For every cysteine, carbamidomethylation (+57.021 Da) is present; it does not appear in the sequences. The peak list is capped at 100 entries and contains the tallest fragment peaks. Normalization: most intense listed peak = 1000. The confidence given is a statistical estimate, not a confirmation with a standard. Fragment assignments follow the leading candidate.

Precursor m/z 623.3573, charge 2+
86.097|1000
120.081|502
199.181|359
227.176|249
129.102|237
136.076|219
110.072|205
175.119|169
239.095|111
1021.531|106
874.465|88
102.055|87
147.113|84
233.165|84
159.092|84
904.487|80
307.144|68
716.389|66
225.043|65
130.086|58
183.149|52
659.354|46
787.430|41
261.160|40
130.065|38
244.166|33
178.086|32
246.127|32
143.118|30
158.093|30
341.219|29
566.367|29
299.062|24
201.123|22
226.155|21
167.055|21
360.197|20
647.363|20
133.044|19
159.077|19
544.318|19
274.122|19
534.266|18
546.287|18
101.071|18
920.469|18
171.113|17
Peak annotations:
- y1 +K, 147.113
- y2 +C, 307.144
- y4 +NI, 534.266
- y7 +CIL, 920.469
- b2 +LL, 227.176
- y1-H2O, 129.102
- y1-NH3, 130.086
- a2, 199.181
- internal CI-CO, 246.127
- internal CI, 274.122
- internal ILN, 341.219
- immonium L/I, 86.097
- immonium C(cam), 133.044
Candidates:
1. LLVCILNICK, near certain
Mods: only the fixed ones
Molecular formula: C55H100N14O14S2
Theoretical neutral mass: 1244.6985 Da
Mass error: +1.3 ppm
Backbone bonds with an ion: 5 of 9
Measured neutral mass: 1244.700 Da
Order taken from the database: C4-L6, N7-I8

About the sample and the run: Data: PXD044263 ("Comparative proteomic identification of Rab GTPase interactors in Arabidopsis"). The sample derives from Arabidopsis thaliana. The study sought candidate interactors of post-Golgi Rab GTPases in Arabidopsis roots. GFP-tagged RAB-A5c, RAB-A2a and RAB-G3f were pulled down with anti-GFP beads from crosslinked microsomes, with untagged wild-type Col-0 plants as control, about three replicates per line. Interactor lists were ranked by comparing the proteomes. Protease used: trypsin. The mass spectrometer was Q Exactive.